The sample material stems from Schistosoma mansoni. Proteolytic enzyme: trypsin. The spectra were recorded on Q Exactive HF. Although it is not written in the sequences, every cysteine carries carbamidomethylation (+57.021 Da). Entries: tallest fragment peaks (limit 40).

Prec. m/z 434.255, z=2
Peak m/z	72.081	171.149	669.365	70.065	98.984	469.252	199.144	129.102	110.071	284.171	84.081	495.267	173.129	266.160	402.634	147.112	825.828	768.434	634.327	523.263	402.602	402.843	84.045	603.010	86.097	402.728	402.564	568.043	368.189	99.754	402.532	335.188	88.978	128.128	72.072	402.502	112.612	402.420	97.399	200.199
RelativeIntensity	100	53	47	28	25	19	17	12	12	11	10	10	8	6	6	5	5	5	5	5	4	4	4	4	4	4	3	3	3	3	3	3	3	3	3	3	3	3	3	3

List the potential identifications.
VVSLGQHK (0.99)

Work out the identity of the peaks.
147.112	y1
284.171	y2
469.252	y4
669.365	y6
335.188	y6^2+
768.434	y7
199.144	b2
129.102	y1-18
266.160	y2-18
171.149	a2
72.081	Imm-V
84.045	Imm-Q-17
84.081	Imm-K-17
86.097	Imm-L/I
110.071	Imm-H

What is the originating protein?
Large ribosomal subunit protein eL6 (A0A5K4FBP0), residues 1290 to 1297.

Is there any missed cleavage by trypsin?
There are none.

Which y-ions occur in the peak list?
y1, y2, y4, y6 and y7.